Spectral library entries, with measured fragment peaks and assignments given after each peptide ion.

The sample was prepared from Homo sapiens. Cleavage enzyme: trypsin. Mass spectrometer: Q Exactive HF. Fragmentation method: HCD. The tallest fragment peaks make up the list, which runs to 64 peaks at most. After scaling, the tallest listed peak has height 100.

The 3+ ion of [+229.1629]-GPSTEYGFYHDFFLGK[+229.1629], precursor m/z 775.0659
110.072,100% (immonium H)
119.049,5%
120.081,43% (immonium F)
136.076,55% (immonium Y)
159.092,4%
169.097,3%
173.150,3%
175.119,3%
181.108,5%
185.127,5%
186.153,4%
209.140,4%
209.180,3%
226.119,5%
230.170,46% (tag ion)
230.177,11%
235.083,3%
235.108,3%
253.093,22% (HD internal)
273.135,4% (YH-CO internal)
287.192,6% (b1)
301.130,9% (YH internal)
311.208,4%
339.203,3%
343.253,4%
343.261,8%
376.276,20% (y1)
382.151,7%
400.162,3% (HDF internal)
416.156,9% (YHD internal)
433.297,40% (y2)
471.277,4% (b3)
471.319,14%
473.329,7%
529.336,5%
544.331,4% (a4)
546.382,25% (y3)
554.315,3% (b4-H2O)
572.325,7% (b4)
576.309,3%
585.315,5%
673.372,10% (a5)
686.386,19%
687.446,5%
693.450,18% (y4)
701.367,37% (b5)
715.441,11%
742.338,11% (b11^2)
785.455,5%
821.405,8%
836.435,8% (a6)
840.519,18% (y5)
852.500,3%
856.925,3%
864.431,14% (b6)
893.457,4% (a7)
921.452,46% (b7)
922.513,5%
955.546,15% (y6)
1040.526,26% (a8)
1068.520,32% (b8)
1092.605,4% (y7)
1203.590,9% (a9)
1231.583,14% (b9)
Chance of being right: 99%

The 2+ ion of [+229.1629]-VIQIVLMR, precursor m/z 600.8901
110.072,69%
115.087,4%
116.071,5%
120.081,52%
136.076,16%
156.077,10%
158.092,10% (y1-NH3)
159.092,19%
173.129,5%
173.150,8%
174.070,4%
175.119,40% (y1)
176.160,5%
176.166,5%
183.149,7%
186.153,7%
188.160,9%
195.088,6%
213.098,6%
213.160,4%
217.137,4%
230.170,100% (tag ion)
230.177,24%
242.150,16%
248.181,59%
248.187,7%
289.133,7% (y2-NH3)
301.207,13%
301.244,15% (a1)
329.238,20% (b1)
341.219,8% (QIV internal)
343.254,9%
355.234,8% (IQI internal)
357.694,4%
376.276,33%
382.717,4%
384.296,10%
386.297,4%
400.276,9%
402.217,5% (y3-NH3)
414.292,15%
442.323,16% (b2)
454.302,5% (IQIV internal)
456.339,4%
463.308,4%
471.349,5%
489.361,7%
499.344,10%
515.340,7%
518.312,4% (y4)
561.365,6%
570.382,40% (b3)
576.392,8%
590.353,6%
655.471,5% (a4)
683.466,35% (b4)
759.456,4% (y6)
782.534,19% (b5)
872.539,17% (y7)
971.607,6%
1042.646,11%
1043.645,20%
1045.654,12%
1046.652,14%
Chance of being right: 99%

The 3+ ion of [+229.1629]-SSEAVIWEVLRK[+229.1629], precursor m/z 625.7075
110.072,16%
120.081,80%
136.076,22%
159.092,43% (immonium W)
175.119,14%
176.166,5%
186.153,6%
187.144,11%
188.160,9%
201.123,6%
215.139,8%
217.082,7%
230.170,88% (tag ion)
230.177,33%
241.178,11%
288.119,6% (SEA internal)
301.215,11%
306.193,5%
316.130,7%
317.202,9% (b1)
345.197,7%
372.768,14% (y4^2)
376.276,38% (y1)
384.297,53%
404.236,6% (b2)
414.298,23%
458.281,8%
480.347,8%
481.349,72%
485.335,25%
515.350,9% (y2-NH3)
533.277,20% (b3)
542.357,19%
568.381,33%
576.320,5% (a4)
596.377,6%
604.314,49% (b4)
611.377,5%
618.354,8%
621.344,7%
628.435,16% (y3-NH3)
674.392,5%
675.389,7% (a5)
681.464,9%
702.388,11%
703.382,57% (b5)
727.503,11% (y4-NH3)
744.527,5% (y4)
759.430,15%
782.513,11%
816.466,31% (b6)
817.414,100%
856.546,9% (y5-NH3)
859.497,20%
936.486,8%
964.482,26%
1042.624,9% (y6-NH3)
1059.651,19% (y6)
1131.588,8% (b8)
1160.604,10%
1172.737,12% (y7)
1558.861,6%
1560.867,8%
1566.884,6%
Chance of being right: 99%